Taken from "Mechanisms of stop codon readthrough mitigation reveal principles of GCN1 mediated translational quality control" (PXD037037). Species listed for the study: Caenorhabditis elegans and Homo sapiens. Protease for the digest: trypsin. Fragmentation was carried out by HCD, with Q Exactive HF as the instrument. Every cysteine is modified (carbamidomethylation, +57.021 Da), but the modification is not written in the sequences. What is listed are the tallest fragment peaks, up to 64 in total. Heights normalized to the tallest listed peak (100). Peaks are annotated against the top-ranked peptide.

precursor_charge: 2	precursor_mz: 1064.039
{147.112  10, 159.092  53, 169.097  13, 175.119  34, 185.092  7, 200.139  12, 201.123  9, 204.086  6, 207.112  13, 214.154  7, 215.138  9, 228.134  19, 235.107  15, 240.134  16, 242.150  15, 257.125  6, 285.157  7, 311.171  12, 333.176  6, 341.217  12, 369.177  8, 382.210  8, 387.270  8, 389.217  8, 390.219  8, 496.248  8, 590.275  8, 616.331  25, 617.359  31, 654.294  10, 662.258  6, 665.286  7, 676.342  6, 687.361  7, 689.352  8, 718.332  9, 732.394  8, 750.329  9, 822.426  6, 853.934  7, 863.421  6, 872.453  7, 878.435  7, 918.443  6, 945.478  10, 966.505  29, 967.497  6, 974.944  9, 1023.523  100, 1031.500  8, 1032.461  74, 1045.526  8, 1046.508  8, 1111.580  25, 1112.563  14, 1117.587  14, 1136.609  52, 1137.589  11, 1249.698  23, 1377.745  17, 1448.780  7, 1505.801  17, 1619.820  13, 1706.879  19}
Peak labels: 175.119 is y1 | 387.270 is y3 | 617.359 is y5 | 732.394 is y6 | 966.505 is y8 | 1023.523 is y9 | 1136.609 is y10 | 1249.698 is y11 | 1377.745 is y12 | 1448.780 is y13 | 1505.801 is y14 | 1619.820 is y15 | 1706.879 is y16 | 853.934 is y16^2 | 235.107 is b2 | 750.329 is b7 | 616.331 is y11-18^2 | 662.258 is b6-17 | 689.352 is b13-18^2 | 918.443 is b17-18^2 | 207.112 is a2 | 214.154 is internal QI-28 | 242.150 is internal QI | 257.125 is internal GAQ | 159.092 is Imm-W
Matches:
  AYWSNGAQIIGPHDTEIVR (prob. 0.99)
Modifications: none; Monoisotopic mass: 2126.0545 Da; Share of listed intensity explained: 55%; Bonds covered: 14 of 18; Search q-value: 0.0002; Order not fixed by the main ion series: A1-Y2, P12-H13, T15-E16, I17-V18